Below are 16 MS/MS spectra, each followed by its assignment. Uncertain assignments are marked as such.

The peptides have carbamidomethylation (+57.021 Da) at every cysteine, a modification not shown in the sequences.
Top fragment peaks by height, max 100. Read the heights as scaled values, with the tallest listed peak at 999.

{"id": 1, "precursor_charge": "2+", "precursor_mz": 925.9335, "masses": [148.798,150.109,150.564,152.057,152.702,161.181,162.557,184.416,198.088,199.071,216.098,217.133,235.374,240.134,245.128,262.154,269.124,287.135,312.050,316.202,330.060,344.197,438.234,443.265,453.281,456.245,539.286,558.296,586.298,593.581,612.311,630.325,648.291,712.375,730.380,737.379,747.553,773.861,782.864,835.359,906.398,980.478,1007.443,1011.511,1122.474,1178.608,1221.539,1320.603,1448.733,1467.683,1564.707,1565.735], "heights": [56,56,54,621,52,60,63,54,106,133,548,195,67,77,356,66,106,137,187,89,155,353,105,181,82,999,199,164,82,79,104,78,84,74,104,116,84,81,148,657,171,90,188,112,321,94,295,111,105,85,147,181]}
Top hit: NTAPFVVDTAPTT[+79.9663]PPDK - 95%
Explained intensity: 67%
Cleavages seen: 10 of 16
Assigned peaks: 198.09 = b2-H2O+; 199.07 = b2-NH3+; 216.10 = b2+; 217.13 = int(PF-CO); 245.13 = int(PF); 269.12 = b3-H2O+; 287.14 = b3+; 344.20 = int(PFV); 438.23 = y4-H2O+; 443.27 = int(PFVV); 456.25 = y4+; 539.29 = y5-H3PO4+; 558.30 = int(PFVVD); 612.31 = b6-H2O+; 630.33 = b6+; 737.38 = y7-H3PO4+; 773.86 = y14-H2O++; 782.86 = y14++; 835.36 = y7+; 906.40 = y8+; 1007.44 = y9+; 1122.47 = y10+; 1221.54 = y11+; 1320.60 = y12+; 1467.68 = y13+

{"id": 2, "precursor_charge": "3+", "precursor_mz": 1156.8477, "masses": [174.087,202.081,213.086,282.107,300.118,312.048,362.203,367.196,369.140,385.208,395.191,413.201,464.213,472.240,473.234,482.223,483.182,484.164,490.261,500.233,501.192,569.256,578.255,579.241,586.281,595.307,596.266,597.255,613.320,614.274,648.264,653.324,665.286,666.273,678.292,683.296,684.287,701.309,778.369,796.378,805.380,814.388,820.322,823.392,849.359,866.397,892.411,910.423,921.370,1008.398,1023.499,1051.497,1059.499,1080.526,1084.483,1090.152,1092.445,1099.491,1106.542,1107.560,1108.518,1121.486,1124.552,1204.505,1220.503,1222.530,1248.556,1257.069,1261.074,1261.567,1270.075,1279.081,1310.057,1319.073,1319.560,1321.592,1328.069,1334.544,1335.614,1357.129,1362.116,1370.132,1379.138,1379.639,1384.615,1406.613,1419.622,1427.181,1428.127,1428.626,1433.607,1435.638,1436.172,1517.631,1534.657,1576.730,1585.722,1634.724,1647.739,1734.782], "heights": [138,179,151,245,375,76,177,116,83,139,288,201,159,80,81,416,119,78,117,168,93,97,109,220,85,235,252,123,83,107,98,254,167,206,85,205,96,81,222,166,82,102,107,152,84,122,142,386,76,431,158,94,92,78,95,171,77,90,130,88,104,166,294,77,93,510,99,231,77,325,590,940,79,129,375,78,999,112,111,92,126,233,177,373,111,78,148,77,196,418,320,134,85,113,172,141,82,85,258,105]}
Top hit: NSPDSISIPNSGANHGNENQNVTISTS[+79.9663]YQNTK - 90%; or NSPDSISIPNSGANHGNENQNVTIST[+79.9663]SYQNTK - 10%
Same sequence; the site is what is uncertain.
Explained intensity: 57%
Cleavages seen: 15 of 31
Assigned peaks (top candidate): 174.09 = a2+; 202.08 = b2+; 213.09 = int(PD); 282.11 = b3-NH3+; 300.12 = int(SPD); 362.20 = y3+; 413.20 = int(PDSI); 473.23 = y4-NH3+; 483.18 = b5-H2O+; 484.16 = b5-NH3+; 490.26 = y4+; 500.23 = int(PDSIS); 501.19 = b5+; 586.28 = a6+; 596.27 = b6-H2O+; 597.26 = b6-NH3+; 613.32 = int(PDSISI); 614.27 = b6+; 653.32 = y5+; 683.30 = b7-H2O+; 684.29 = b7-NH3+; 701.31 = b7+; 796.38 = b8-H2O+; 814.39 = b8+; 820.32 = y6+; 823.39 = y7-H3PO4+; 910.42 = y8-H3PO4+; 921.37 = y7+; 1008.40 = y8+; 1023.50 = y9-H3PO4+; 1121.49 = y9+; 1124.55 = y10-H3PO4+; 1204.51 = y10-H2O+; 1222.53 = y10+; 1279.08 = y24-H3PO4++; 1319.07 = y24-H2O++; 1319.56 = y24-NH3++; 1321.59 = y11+; 1328.07 = y24++; 1335.61 = y25-H3PO4++; 1379.14 = y26-H3PO4++; 1379.64 = y26-H3PO4++ isotope; 1384.62 = y25++; 1419.62 = y26-NH3++; 1428.13 = y26++; 1428.63 = y26++ isotope; 1435.64 = y12+; 1734.78 = precursor++

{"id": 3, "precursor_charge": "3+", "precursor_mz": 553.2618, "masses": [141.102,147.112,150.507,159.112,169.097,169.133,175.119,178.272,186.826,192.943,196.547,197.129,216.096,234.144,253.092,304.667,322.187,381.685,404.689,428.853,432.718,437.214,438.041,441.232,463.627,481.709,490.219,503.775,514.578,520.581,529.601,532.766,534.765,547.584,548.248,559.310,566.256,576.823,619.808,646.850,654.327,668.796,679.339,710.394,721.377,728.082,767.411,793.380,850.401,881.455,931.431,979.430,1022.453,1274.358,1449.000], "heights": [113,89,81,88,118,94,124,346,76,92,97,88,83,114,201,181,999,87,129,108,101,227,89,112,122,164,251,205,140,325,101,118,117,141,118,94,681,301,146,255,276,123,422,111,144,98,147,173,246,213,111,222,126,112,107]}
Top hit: KRS[+79.9663]IAGDGNIEDFR - 99%
Explained intensity: 50%
Cleavages seen: 8 of 13
Assigned peaks: 175.12 = y1+; 322.19 = y2+; 404.69 = b7++; 437.21 = y3+; 441.23 = b9-H3PO4++; 481.71 = b9-NH3++; 490.22 = b9++; 547.58 = precursor-NH3+++; 548.25 = y4-H2O+; 566.26 = y4+; 619.81 = b12-H3PO4++; 668.80 = b12++; 679.34 = y5+; 710.39 = b7-H3PO4+; 767.41 = b8-H3PO4+; 793.38 = y6+; 850.40 = y7+; 881.46 = b9-H3PO4+; 979.43 = b9+; 1022.45 = y9+

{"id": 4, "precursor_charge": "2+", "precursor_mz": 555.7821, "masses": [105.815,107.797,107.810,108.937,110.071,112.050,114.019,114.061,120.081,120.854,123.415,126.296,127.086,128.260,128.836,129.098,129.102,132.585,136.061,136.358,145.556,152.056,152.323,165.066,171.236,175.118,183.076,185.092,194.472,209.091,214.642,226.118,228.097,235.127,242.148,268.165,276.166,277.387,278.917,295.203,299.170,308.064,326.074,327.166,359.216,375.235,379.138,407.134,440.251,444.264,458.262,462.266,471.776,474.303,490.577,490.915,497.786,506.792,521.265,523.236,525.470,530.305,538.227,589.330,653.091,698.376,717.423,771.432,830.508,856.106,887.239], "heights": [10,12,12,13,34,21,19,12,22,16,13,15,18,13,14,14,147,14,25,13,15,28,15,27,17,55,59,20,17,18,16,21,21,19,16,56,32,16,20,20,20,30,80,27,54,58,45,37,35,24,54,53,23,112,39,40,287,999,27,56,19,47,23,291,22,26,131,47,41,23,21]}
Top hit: QLLGELT[+79.9663]TR - 90%; or QLLGELTT[+79.9663]R - 10%
Same sequence; the site is what is uncertain.
Explained intensity: 32%
Cleavages seen: 3 of 8
Assigned peaks (top candidate): 175.12 = y1+; 242.15 = b2+; 276.17 = y2+; 359.22 = y3-H3PO4+; 506.79 = precursor-H3PO4++; 771.43 = y7-H3PO4+

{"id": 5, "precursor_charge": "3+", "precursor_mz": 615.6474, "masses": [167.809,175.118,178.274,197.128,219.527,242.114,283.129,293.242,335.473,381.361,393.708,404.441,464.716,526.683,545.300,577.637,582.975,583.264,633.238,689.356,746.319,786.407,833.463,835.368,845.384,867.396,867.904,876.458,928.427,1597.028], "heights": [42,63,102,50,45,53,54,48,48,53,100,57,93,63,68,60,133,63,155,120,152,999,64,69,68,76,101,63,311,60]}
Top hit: no confident match

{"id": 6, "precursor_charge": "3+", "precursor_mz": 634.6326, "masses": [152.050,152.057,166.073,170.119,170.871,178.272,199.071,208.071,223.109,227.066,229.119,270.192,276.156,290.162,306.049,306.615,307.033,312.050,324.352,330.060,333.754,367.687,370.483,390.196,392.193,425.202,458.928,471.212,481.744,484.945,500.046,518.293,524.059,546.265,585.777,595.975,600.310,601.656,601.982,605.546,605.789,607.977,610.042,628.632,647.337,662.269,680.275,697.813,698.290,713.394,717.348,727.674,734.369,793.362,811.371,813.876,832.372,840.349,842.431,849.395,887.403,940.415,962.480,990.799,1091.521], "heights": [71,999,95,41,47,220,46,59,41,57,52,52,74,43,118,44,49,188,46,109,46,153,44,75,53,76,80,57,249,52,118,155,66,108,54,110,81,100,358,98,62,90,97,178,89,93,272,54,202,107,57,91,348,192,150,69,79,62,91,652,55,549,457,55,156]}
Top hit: IRSS[+79.9663]SSLELDSEKNEK - 40%; or IRS[+79.9663]SSSLELDSEKNEK - 40%; or IRSSS[+79.9663]SLELDSEKNEK - 15%
Same sequence; the site is what is uncertain.
Assigned peaks (top candidate): 229.12 = int(LD); 270.19 = b2+; 276.16 = y2+; 367.69 = y6++; 390.20 = y3+; 425.20 = y7++; 481.74 = y8++; 518.29 = y4+; 546.27 = y9++; 600.31 = b6-H3PO4+; 628.63 = precursor-H2O+++; 647.34 = y5+; 680.28 = b6-H2O+; 698.29 = b6+; 713.39 = b7-H3PO4+; 717.35 = y6-NH3+; 734.37 = y6+; 793.36 = b7-H2O+; 811.37 = b7+; 813.88 = b14++; 832.37 = y7-NH3+; 842.43 = b8-H3PO4+; 849.40 = y7+; 940.42 = b8+; 962.48 = y8+; 1091.52 = y9+

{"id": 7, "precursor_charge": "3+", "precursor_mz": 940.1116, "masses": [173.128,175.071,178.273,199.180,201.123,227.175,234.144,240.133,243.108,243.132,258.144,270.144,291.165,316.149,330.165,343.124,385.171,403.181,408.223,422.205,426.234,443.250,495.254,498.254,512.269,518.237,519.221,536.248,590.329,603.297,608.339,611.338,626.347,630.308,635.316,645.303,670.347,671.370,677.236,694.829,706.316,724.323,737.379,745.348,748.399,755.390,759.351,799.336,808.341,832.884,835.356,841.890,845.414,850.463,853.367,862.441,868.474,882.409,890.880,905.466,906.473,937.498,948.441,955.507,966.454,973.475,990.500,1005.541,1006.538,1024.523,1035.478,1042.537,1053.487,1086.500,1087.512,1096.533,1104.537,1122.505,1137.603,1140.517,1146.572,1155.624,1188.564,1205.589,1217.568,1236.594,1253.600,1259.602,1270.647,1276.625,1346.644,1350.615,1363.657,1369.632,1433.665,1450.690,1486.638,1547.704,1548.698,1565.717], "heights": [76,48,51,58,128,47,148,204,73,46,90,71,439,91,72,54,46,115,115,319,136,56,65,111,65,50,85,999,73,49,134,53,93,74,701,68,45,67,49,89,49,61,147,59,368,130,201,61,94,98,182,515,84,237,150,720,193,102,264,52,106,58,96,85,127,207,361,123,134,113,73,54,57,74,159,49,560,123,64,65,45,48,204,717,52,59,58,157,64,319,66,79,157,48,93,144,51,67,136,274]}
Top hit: EKS[+79.9663]VSLELSSIDSSATNQNLVNMGSK - 85%; or EKSVS[+79.9663]LELSSIDSSATNQNLVNMGSK - 15%
Same sequence; the site is what is uncertain.
Explained intensity: 72%
Cleavages seen: 20 of 25
Assigned peaks (top candidate): 173.13 = int(SL-CO); 175.07 = int(SS); 201.12 = int(SL); 234.14 = y2+; 240.13 = b2-H2O+; 243.11 = int(NQ); 243.13 = int(LE); 258.14 = b2+; 291.17 = y3+; 316.15 = int(SID); 330.17 = int(SLE); 403.18 = int(SSID); 422.21 = y4+; 426.23 = b4-H3PO4+; 443.25 = int(SLEL); 518.24 = y5-H2O+; 519.22 = y5-NH3+; 536.25 = y5+; 603.30 = y11++; 626.35 = b6-H3PO4+; 630.31 = y12-NH3++; 635.32 = y6+; 706.32 = b6-H2O+; 724.32 = b6+; 748.40 = y7+; 755.39 = b7-H3PO4+; 835.36 = b7-H2O+; 845.41 = y8-NH3+; 853.37 = b7+; 862.44 = y8+; 868.47 = b8-H3PO4+; 948.44 = b8-H2O+; 955.51 = b9-H3PO4+; 966.45 = b8+; 973.48 = y9-NH3+; 990.50 = y9+; 1035.48 = b9-H2O+; 1042.54 = b10-H3PO4+; 1053.49 = b9+; 1087.51 = y10-NH3+; 1104.54 = y10+; 1122.51 = b10-H2O+; 1140.52 = b10+; 1155.62 = b11-H3PO4+; 1188.56 = y11-NH3+; 1205.59 = y11+; 1253.60 = b11+; 1259.60 = y12-NH3+; 1270.65 = b12-H3PO4+; 1276.63 = y12+; 1350.62 = b12-H2O+; 1363.66 = y13+; 1433.67 = y14-NH3+; 1450.69 = y14+; 1547.70 = y15-H2O+; 1548.70 = y15-NH3+; 1565.72 = y15+

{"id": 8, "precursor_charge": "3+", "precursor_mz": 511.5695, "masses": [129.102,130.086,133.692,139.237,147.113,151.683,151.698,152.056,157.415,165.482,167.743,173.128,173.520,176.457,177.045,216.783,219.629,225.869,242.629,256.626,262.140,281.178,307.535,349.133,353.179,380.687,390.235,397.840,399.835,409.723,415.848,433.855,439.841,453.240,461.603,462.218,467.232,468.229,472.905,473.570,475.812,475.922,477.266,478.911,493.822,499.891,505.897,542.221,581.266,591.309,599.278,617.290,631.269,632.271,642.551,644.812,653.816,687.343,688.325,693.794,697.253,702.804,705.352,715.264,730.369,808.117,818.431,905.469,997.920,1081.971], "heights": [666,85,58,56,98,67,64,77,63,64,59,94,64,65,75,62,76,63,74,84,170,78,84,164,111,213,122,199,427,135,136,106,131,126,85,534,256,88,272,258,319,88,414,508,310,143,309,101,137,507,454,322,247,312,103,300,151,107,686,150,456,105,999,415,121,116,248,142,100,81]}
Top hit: KGS[+79.9663]SSTSLNNSKDK - 40%; or KGSS[+79.9663]STSLNNSKDK - 30%; or KGSSS[+79.9663]TSLNNSKDK - 25%
Same sequence; the site is what is uncertain.
Assigned peaks (top candidate): 129.10 = y1-H2O+; 130.09 = y1-NH3+; 147.11 = y1+; 262.14 = y2+; 349.13 = b7-H2O++; 353.18 = y6++; 390.24 = y3+; 409.72 = y7++; 453.24 = y8++; 477.27 = y4+; 478.91 = precursor-H3PO4+++; 505.90 = precursor-NH3+++; 591.31 = y5+; 617.29 = b7-H3PO4+; 644.81 = b13-H3PO4++; 653.82 = y13-H3PO4++; 687.34 = y6-H2O+; 688.33 = y6-NH3+; 693.79 = b13++; 697.25 = b7-H2O+; 702.80 = y13++; 705.35 = y6+; 715.26 = b7+; 730.37 = b8-H3PO4+; 818.43 = y7+; 905.47 = y8+

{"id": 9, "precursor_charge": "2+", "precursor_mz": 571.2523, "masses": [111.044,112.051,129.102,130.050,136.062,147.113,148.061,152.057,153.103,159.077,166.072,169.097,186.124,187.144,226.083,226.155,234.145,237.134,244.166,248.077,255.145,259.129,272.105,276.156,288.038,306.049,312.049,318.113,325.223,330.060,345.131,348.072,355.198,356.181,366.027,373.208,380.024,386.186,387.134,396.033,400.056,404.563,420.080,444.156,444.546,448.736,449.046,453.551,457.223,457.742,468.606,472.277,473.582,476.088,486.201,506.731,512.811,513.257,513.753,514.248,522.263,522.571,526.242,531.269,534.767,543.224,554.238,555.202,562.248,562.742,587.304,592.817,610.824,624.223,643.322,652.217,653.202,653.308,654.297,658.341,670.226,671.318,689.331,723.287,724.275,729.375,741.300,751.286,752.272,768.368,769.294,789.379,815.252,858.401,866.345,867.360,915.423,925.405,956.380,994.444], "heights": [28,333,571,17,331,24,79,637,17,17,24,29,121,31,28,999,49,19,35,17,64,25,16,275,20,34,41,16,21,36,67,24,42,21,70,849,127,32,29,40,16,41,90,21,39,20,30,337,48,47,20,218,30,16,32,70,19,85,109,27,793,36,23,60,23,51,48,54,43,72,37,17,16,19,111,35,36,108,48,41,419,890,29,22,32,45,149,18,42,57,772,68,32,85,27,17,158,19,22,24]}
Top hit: not identified

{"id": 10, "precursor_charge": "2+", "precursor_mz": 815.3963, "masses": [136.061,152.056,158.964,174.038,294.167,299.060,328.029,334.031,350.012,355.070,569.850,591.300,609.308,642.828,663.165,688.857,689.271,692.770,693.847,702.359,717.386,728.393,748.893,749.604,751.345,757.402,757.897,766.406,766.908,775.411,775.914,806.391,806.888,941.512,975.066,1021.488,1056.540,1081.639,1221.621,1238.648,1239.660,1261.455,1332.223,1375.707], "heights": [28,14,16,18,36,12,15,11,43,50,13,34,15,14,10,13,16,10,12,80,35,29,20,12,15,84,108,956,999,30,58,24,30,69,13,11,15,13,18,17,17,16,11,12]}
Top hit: no peptide assigned

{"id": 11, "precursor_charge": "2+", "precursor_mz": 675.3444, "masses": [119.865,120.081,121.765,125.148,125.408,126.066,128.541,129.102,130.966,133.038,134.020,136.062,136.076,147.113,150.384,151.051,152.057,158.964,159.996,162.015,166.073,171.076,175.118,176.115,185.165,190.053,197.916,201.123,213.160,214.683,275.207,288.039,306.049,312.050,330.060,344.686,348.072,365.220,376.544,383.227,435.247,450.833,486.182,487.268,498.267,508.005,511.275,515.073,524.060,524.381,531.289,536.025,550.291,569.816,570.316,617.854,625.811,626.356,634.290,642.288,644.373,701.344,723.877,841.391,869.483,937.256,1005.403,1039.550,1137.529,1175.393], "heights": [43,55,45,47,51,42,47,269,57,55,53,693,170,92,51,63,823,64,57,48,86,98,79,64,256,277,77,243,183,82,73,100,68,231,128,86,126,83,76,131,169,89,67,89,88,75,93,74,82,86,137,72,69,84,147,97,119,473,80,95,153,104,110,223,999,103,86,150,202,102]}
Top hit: IVS[+79.9663]TPQIQQQK - 50%; or IVST[+79.9663]PQIQQQK - 45%
Same sequence; the site is what is uncertain.
Assigned peaks (top candidate): 129.10 = y1-H2O+; 147.11 = y1+; 185.17 = a2+; 213.16 = b2+; 383.23 = b4-H3PO4+; 435.25 = y7++; 498.27 = int(QIQQ); 531.29 = y4+; 569.82 = y10-H3PO4++; 626.36 = precursor-H3PO4++; 644.37 = y5+; 869.48 = y7+; 1039.55 = y9-H3PO4+; 1137.53 = y9+

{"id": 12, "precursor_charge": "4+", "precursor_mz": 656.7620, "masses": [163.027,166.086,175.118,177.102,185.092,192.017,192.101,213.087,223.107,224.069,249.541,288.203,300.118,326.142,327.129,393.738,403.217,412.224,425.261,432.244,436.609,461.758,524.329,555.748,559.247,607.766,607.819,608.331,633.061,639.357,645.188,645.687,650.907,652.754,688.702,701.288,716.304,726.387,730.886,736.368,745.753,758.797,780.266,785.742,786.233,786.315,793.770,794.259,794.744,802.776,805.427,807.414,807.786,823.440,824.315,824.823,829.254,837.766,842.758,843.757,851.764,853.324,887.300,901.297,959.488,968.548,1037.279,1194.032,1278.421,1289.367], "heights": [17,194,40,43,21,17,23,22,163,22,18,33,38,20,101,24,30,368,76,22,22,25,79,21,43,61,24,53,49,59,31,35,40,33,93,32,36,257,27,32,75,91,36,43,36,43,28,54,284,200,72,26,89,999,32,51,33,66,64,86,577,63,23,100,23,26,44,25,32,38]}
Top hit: DADSHS[+79.9663]DNDHDSPDNVPSDVHLR - 45%; or DADS[+79.9663]HSDNDHDSPDNVPSDVHLR - 40%; or DADSHSDNDHDS[+79.9663]PDNVPSDVHLR - 15%
Same sequence; the site is what is uncertain.
Assigned peaks (top candidate): 175.12 = y1+; 185.09 = int(SP); 213.09 = int(PD); 288.20 = y2+; 300.12 = int(DSP); 327.13 = int(PDN); 403.22 = y7-H2O++; 412.22 = y7++; 425.26 = y3+; 461.76 = y8++; 524.33 = y4+; 639.36 = y5+; 645.19 = b11++; 645.69 = b11++ isotope; 688.70 = b12++; 726.39 = y6+; 745.75 = b14-H3PO4++; 785.74 = b14-H2O++; 786.23 = b14-NH3++; 794.74 = b14++; 802.78 = b15-H3PO4++; 805.43 = y7-H2O+; 823.44 = y7+; 842.76 = b15-H2O++; 851.76 = b15++; 901.30 = b16++; 1037.28 = b9+; 1278.42 = b12-H3PO4+; 1289.37 = b11+

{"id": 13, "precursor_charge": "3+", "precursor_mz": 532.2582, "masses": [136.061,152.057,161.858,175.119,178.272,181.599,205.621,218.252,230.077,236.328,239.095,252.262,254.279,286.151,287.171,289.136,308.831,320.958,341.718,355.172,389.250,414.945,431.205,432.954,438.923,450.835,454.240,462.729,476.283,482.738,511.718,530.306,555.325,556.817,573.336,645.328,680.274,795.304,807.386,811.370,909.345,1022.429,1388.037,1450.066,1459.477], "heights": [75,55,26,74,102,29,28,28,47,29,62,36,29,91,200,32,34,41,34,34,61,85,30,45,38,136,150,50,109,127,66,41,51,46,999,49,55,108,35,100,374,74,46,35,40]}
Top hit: RES[+79.9663]VQDNLPSTIR - 99%
Explained intensity: 66%
Cleavages seen: 8 of 12
Assigned peaks: 175.12 = y1+; 230.08 = int(DN); 286.15 = b2+; 287.17 = y5++; 355.17 = b3-H3PO4+; 389.25 = y3+; 454.24 = b4-H3PO4+; 462.73 = b8-H3PO4++; 476.28 = y4+; 511.72 = b8++; 555.33 = y5-H2O+; 573.34 = y5+; 680.27 = b5+; 795.30 = b6+; 811.37 = b7-H3PO4+; 909.35 = b7+; 1022.43 = b8+

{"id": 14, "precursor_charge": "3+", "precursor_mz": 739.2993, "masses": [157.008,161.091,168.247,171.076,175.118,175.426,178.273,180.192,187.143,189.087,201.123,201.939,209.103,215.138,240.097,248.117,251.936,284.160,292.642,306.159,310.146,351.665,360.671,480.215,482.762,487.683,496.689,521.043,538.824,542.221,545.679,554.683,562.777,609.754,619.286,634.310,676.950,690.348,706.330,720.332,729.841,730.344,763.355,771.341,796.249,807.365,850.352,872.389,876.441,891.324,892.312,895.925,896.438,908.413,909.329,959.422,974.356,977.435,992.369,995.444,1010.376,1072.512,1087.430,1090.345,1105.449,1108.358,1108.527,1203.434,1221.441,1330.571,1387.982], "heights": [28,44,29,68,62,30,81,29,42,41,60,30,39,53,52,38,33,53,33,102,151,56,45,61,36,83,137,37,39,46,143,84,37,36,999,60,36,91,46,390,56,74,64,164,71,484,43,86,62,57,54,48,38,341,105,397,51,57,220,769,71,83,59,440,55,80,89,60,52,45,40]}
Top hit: DKDS[+79.9663]NSS[+79.9663]ITISTSTPSEMR - 40%; or DKDS[+79.9663]NS[+79.9663]SITISTSTPSEMR - 35%; or DKDSNS[+79.9663]S[+79.9663]ITISTSTPSEMR - 25%
Same sequence; the site is what is uncertain.
Assigned peaks (top candidate): 161.09 = int(ST-CO); 171.08 = b3-H2O++; 175.12 = y1+; 187.14 = int(IT-CO); 189.09 = int(ST); 201.12 = int(IS); 215.14 = int(IT); 306.16 = y2+; 310.15 = y5++; 351.67 = y6-H2O++; 360.67 = y6++; 542.22 = b5-H3PO4+; 545.68 = b9-H2O++; 554.68 = b9++; 619.29 = y5+; 720.33 = y6+; 796.25 = b7-H3PO4+; 807.37 = y7+; 908.41 = y8+; 909.33 = b8-H3PO4+; 977.44 = y9-H2O+; 995.44 = y9+; 1010.38 = b9-H3PO4+; 1090.35 = b9-H2O+; 1108.36 = b9+; 1108.53 = y10+; 1203.43 = b10-H2O+; 1221.44 = b10+

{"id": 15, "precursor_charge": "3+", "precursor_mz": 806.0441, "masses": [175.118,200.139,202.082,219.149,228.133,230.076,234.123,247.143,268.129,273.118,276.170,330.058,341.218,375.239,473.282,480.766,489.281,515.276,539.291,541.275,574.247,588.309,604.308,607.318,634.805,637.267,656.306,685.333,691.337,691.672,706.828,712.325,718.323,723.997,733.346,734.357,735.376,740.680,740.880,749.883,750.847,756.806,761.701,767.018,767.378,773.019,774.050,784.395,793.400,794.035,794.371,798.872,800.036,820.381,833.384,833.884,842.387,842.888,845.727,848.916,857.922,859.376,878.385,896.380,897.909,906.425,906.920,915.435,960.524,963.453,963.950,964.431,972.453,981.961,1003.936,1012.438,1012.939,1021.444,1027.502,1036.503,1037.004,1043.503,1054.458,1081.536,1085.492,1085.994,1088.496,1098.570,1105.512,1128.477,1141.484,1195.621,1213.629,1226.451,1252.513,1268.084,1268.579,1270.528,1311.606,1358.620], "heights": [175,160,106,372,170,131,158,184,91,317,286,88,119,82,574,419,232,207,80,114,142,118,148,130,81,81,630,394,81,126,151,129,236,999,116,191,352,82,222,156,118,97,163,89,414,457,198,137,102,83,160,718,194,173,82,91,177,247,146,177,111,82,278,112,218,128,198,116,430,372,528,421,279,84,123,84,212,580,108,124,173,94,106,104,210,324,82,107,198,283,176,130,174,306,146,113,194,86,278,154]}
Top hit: VFKNDESPSTPSS[+79.9663]PKFDQGLR - 95%
Explained intensity: 57%
Cleavages seen: 14 of 20
Assigned peaks: 175.12 = y1+; 202.08 = int(ND-CO); 219.15 = a2+; 230.08 = int(ND); 247.14 = b2+; 276.17 = int(FK); 375.24 = b3+; 473.28 = y4+; 480.77 = y8++; 489.28 = b4+; 515.28 = y9-H3PO4++; 588.31 = y5+; 604.31 = b5+; 607.32 = y11-H3PO4++; 656.31 = y11++; 706.83 = y12++; 724.00 = y19+++; 733.35 = b6+; 735.38 = y6+; 749.88 = y14-H3PO4++; 773.02 = y20+++; 793.40 = y15-H3PO4++; 798.87 = y14++; 800.04 = precursor-H2O+++; 820.38 = b7+; 833.38 = y15-H2O++; 833.88 = y15-H2O++ isotope; 842.39 = y15++; 842.89 = y15++ isotope; 857.92 = y16-H3PO4++; 897.91 = y16-H2O++; 915.44 = y17-H3PO4++; 960.52 = y8+; 964.43 = y17++; 1012.44 = y18-H2O++; 1012.94 = y18-NH3++; 1021.44 = y18++; 1036.50 = y19-H3PO4++; 1037.00 = y19-H3PO4++ isotope; 1085.49 = y19++; 1085.99 = y19++ isotope; 1088.50 = b10-NH3+; 1105.51 = b10+; 1213.63 = y11-H3PO4+; 1311.61 = y11+; 1358.62 = b13-H3PO4+

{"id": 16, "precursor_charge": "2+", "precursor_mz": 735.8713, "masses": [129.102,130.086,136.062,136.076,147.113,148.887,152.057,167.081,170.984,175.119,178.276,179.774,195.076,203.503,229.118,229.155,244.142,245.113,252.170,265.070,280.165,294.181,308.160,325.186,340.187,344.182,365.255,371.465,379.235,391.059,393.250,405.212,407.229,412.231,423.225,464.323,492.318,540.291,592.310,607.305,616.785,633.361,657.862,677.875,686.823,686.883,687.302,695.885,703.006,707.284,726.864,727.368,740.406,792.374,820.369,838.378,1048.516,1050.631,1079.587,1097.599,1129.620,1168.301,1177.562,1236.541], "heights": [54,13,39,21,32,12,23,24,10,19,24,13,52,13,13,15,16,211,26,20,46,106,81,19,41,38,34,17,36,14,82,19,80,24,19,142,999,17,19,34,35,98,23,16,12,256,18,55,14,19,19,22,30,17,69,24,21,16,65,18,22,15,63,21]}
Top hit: SRS[+79.9663]VQSLPLEFK - 90%; or S[+79.9663]RSVQSLPLEFK - 5%
Same sequence; the site is what is uncertain.
Explained intensity: 30%
Cleavages seen: 5 of 11
Assigned peaks (top candidate): 129.10 = y1-H2O+; 130.09 = y1-NH3+; 147.11 = y1+; 244.14 = b2+; 294.18 = y2+; 340.19 = int(PLE); 405.21 = y3-H2O+; 412.23 = b4-H3PO4+; 423.23 = y3+; 540.29 = b5-H3PO4+; 633.36 = y5+; 686.88 = precursor-H3PO4++; 707.28 = b6-H2O+; 726.86 = precursor-H2O++; 727.37 = precursor-H2O++ isotope; 740.41 = b7-H3PO4+; 820.37 = b7-H2O+; 838.38 = b7+; 1048.52 = b9+; 1079.59 = b10-H3PO4+; 1129.62 = y10-H3PO4+; 1177.56 = b10+

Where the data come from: Species in the dataset: Saccharomyces cerevisiae and Homo sapiens. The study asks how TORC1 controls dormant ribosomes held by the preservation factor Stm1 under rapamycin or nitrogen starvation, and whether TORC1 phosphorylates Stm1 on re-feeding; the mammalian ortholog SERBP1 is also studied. Spectra from Orbitrap Fusion Lumos.